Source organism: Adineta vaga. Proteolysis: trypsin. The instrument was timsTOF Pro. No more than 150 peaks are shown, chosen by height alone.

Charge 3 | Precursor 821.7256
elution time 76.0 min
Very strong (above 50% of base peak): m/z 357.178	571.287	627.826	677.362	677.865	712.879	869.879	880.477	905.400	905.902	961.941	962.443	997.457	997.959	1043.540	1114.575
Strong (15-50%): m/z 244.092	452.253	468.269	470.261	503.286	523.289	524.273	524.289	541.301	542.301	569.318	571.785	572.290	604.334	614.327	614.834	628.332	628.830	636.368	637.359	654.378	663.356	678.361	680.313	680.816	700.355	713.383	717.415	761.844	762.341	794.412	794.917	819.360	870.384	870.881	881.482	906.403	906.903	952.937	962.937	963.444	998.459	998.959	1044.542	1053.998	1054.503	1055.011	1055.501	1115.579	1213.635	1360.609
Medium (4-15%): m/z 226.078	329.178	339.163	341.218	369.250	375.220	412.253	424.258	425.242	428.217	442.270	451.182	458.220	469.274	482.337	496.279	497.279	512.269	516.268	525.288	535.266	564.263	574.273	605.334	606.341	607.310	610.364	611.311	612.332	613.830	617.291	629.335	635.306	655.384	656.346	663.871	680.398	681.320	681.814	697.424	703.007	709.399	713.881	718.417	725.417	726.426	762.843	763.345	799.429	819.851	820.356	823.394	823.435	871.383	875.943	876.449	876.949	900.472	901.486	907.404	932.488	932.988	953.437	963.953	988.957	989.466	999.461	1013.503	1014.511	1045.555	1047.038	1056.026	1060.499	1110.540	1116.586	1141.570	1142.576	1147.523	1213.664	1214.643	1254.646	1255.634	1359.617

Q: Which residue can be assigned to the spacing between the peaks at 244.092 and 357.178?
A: A gap of 113.086 fits leucine or isoleucine (L/I), residue mass 113.084.

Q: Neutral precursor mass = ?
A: Take the m/z, subtract 1.00728, multiply what remains by 3, and you get 2462.155 Da.

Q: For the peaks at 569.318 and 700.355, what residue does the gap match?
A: The gap amounts to 131.037; the matching residue is methionine (M) at residue mass 131.040.

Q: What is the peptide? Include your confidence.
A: ENLLALATDYPDSC(+57.02)TVMTHVGR
Reliability: 99%
Next best: none

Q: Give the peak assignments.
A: y4 at 468.269, y5 at 569.318, y6 at 700.355, y7 at 799.429, y8 at 900.472, y9 at 1060.499, y10 at 1147.523, y10++ at 574.273, y12 at 1359.617, y12++ at 680.313, y13++ at 761.844, y14++ at 819.360, y15++ at 869.879, y16++ at 905.400, y17++ at 961.941, y18++ at 997.457, y19++ at 1053.998, y19+++ at 703.007, y20++ at 1110.540, b2 at 244.092, b3 at 357.178, b4 at 470.261, b5 at 541.301, b6 at 654.378, b7 at 725.417, y17-H2O++ at 952.937, y18-NH3++ at 988.957, b2-H2O at 226.078, b3-H2O at 339.163, b4-H2O at 452.253, b5-H2O at 523.289, b5-NH3 at 524.273, b6-H2O at 636.368, b6-NH3 at 637.359, a3 at 329.178, a4 at 442.270, a7 at 697.424, NLL internal at 341.218, LALA internal at 369.250, NLLA internal at 412.253, ATDY internal at 451.182, y4 isotope at 469.274, b5-H2O isotope at 524.289, b5-H2O 2nd isotope at 525.288, b6 isotope at 655.384, y12++ isotope at 680.816, y12++ 2nd isotope at 681.320, b7 isotope at 726.426, y13++ isotope at 762.341, y13++ 2nd isotope at 762.843, y13++ 3rd isotope at 763.345, y15++ isotope at 870.384, y15++ 2nd isotope at 870.881, y15++ 3rd isotope at 871.383, y16++ isotope at 905.902, y16++ 2nd isotope at 906.403, y16++ 3rd isotope at 906.903, y17-H2O++ isotope at 953.437, y17++ isotope at 962.443, y17++ 2nd isotope at 962.937, y17++ 3rd isotope at 963.444, y18-NH3++ isotope at 989.466, y18++ isotope at 997.959, y18++ 2nd isotope at 998.459, y18++ 3rd isotope at 998.959, y19++ isotope at 1054.503, y19++ 2nd isotope at 1055.011, y12 isotope at 1360.609